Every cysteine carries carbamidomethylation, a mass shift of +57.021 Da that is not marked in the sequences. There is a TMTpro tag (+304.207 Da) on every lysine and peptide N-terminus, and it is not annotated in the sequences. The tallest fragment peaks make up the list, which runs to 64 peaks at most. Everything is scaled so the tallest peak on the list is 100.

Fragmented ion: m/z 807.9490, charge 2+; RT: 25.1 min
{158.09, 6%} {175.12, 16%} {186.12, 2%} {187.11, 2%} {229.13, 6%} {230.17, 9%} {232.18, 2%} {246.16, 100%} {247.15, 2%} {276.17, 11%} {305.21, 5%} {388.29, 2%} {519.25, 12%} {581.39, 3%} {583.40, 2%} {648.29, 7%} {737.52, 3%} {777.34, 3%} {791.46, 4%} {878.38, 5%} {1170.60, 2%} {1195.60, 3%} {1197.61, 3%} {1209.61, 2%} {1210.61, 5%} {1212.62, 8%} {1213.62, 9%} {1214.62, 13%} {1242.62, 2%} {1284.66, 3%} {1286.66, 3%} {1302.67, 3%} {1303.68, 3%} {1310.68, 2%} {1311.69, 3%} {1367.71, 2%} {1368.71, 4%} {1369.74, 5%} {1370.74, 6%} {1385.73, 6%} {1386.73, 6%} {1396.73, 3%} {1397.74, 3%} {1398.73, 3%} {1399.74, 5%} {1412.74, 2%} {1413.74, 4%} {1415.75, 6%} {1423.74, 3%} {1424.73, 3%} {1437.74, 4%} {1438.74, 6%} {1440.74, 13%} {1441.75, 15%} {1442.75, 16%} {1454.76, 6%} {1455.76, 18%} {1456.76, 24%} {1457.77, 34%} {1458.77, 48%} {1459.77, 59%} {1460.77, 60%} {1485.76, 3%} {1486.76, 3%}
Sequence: KTEESADAR 99%
Elemental formula: C55[13C]14H117N15[15N]4O24
Calculated mass: 1613.8870 Da
Error: -2.2 ppm
Intensity explained: 27%
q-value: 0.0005
Precursor neutral mass: 1613.883 Da
Order not shown by the fragments: S5-D7
Annotation: 175.12 y1; 246.16 y2; 519.25 y5; 648.29 y6; 777.34 y7; 878.38 y8; 737.52 b1; 1369.74 b7; 158.09 y1-NH3; 229.13 y2-NH3; 305.21 tag ion; 1370.74 b7 M+1

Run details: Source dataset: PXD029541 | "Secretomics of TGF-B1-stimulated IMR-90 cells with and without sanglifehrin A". Organism(s): Homo sapiens. Conditioned medium (secretome) of IMR-90 fibroblasts; trypsin digestion, TMT labelling, pooling and fractionation; LC-MS/MS on an Orbitrap Fusion Lumos. Sample conditions: strain: IMR-90; material: lung fibroblast culture supernatant (secretome); method: TMT multiplexed, Orbitrap Fusion Lumos; extract: tryptic peptides. For digestion, trypsin was used.